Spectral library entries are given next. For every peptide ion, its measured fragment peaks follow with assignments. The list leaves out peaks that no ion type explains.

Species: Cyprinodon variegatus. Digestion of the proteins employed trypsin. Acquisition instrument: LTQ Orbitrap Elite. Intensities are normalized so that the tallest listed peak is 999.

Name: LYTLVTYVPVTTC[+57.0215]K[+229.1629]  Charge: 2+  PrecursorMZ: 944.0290
136.076 360 imm. Y
230.170 274 tag ion
249.160 407 a2+
277.155 466 b2+
296.196 85 internal VPV
298.176 78 internal PVT
314.207 148 internal TLV
346.177 86 internal VTY-H2O
360.191 615 b3-H2O+
364.187 105 internal VTY
376.275 168 y1+
378.202 510 b3+
397.245 49 internal VPVT
461.239 65 internal TYVP
491.290 76 b4+
536.304 116 y2+
637.353 173 y3+
738.397 219 y4+
837.470 83 y5+
934.522 999 y6+
How sure: firm, 99%

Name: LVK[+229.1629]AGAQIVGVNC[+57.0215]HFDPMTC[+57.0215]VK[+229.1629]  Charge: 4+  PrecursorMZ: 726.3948
101.071 164 imm. Q
110.071 247 imm. H
185.165 314 a2+
200.103 136 internal AGA
230.170 777 tag ion
257.124 81 internal GAQ
285.712 90 b3++
376.276 494 y1+
400.162 128 internal HFD
457.333 116 y2-H2O+
475.343 245 y2+
486.324 68 internal K[+229.1629]AG
557.360 164 internal K[+229.1629]AGA
570.417 155 b3+
635.377 252 y3+
641.455 82 b4+
698.476 139 b5+
736.420 335 y4+
741.518 240 a6+
769.511 274 b6+
897.568 305 b7+
964.513 999 y6+
1079.540 368 y7+
1226.602 250 y8+
How sure: firm, 99%

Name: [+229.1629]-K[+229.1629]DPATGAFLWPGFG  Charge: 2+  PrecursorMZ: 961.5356
120.081 183 imm. F
155.081 244 internal PG
159.092 279 imm. W
205.097 89 y2-H2O+
223.108 117 y2+
230.170 148 tag ion
302.151 47 internal PGF
377.182 297 y4+
587.426 69 b1+
615.356 55 b8-NH3++
702.453 949 b2+
821.969 55 b11++
1028.606 542 b6+
1071.646 666 a7+
1099.642 999 b7+
1246.723 363 b8+
How sure: firm, 99%